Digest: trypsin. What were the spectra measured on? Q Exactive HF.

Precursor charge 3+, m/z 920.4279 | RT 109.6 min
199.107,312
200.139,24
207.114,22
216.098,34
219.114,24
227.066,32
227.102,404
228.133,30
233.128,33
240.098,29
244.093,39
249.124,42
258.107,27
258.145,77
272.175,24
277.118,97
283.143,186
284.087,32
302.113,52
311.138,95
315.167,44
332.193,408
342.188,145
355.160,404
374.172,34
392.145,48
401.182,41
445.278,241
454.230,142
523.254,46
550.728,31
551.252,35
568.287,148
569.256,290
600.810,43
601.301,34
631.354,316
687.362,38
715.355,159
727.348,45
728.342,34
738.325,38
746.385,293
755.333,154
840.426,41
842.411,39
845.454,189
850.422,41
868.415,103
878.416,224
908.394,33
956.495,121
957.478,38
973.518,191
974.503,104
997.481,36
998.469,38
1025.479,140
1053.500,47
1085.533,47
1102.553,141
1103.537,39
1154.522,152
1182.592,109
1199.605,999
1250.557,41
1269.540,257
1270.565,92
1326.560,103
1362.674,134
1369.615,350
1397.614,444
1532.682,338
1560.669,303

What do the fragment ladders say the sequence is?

The precursor sits at m/z 920.4279 with charge 3+, so the neutral mass is 2758.262 Da.

y ladder, starting at 19.018 for water plus a proton, read from the C-terminus:
y? 332.193: +313.175 = an unassigned stretch
y? 445.278: +113.085 = L/I
y? 631.354: +186.076 = W
y? 746.385: +115.031 = D
y? 845.454: +99.069 = V
y? 973.518: +128.064 = Q
y? 1102.553: +129.035 = E
y? 1199.605: +97.052 = P
y? 1362.674: +163.069 = Y
Between the last y ion and the whole peptide (MH+): 1396.60 = an unassigned stretch

b ions read from the N-terminal end; the starting point is a proton (1.007):
b? 342.188: +341.181 = an unassigned stretch
b? 568.287: +226.099 = maybe E + P; order not shown
b? 715.355: +147.068 = F
b? 878.416: +163.061 = Y
b? 1025.479: +147.063 = F
b? 1154.522: +129.043 = E
b? 1269.540: +115.018 = D
b? 1326.560: +57.020 = G
b? 1397.614: +71.054 = A
b? 1560.669: +163.055 = Y

Result: <341.181><226.099>FYFEDGAYPEQVDWL<313.175>, incomplete where a mass is shown. Read L as L or I.

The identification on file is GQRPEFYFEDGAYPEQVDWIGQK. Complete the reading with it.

- GQR: calculated 341.181, observed 341.181
- PE: calculated 226.095, observed 226.099
- GQK: calculated 313.175, observed 313.175
Its calculated mass is 2758.266 Da, and the precursor gives 2758.262.

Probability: 99%
Peaks accounted for: 332.193: y3, 445.278: y4, 631.354: y5, 746.385: y6, 845.454: y7, 973.518: y8, 1102.553: y9, 1199.605: y10, 1362.674: y11, 342.188: b3, 568.287: b5, 715.355: b6, 878.416: b7, 1025.479: b8, 1154.522: b9, 1269.540: b10, 1326.560: b11, 1397.614: b12, 1560.669: b13, 258.145: y2-NH3, 315.167: y3-NH3, 956.495: y8-NH3, 1085.533: y9-NH3, 1182.592: y10-NH3, 551.252: b5-NH3, 569.256: b9-NH3^2+, 687.362: a6, 850.422: a7, 1369.615: a12, 1532.682: a13, 199.107: int. PE-CO, 200.139: int. QV-CO, 227.102: int. PE, 228.133: int. QV, 240.098: int. EQ-H2O, 244.093: int. DGA, 249.124: int. EF-CO, 258.107: int. EQ, 277.118: int. EF, 283.143: int. FY-CO, 302.113: int. DW, 311.138: int. FY, 355.160: int. PEQ, 374.172: int. PEF, 392.145: int. FED, 401.182: int. VDW, 454.230: int. PEQV, 755.333: int. PEQVDW